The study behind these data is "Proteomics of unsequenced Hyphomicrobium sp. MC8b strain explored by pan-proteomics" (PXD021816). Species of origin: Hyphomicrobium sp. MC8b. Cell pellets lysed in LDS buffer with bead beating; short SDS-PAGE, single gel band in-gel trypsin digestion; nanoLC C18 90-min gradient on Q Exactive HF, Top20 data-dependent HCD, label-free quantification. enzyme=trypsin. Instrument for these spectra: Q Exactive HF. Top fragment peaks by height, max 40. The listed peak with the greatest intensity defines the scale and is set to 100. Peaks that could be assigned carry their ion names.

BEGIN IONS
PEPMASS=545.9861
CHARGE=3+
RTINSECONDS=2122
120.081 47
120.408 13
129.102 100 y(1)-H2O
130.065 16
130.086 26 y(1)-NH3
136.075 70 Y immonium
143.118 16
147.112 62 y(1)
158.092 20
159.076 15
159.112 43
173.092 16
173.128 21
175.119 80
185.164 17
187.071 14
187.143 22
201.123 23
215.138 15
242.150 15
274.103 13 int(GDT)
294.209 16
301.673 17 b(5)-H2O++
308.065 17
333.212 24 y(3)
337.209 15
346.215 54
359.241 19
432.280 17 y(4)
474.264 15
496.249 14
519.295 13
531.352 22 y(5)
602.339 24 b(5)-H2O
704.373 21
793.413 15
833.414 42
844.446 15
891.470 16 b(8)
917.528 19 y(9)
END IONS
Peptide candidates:
  RKYATVGDTIVVSVK - confident, 99%
Modified residues: none
Theoretical neutral mass: 1634.9356 Da
Precursor error: +0.6 ppm
Intensity explained: 39%
Bond coverage: 6 of 14
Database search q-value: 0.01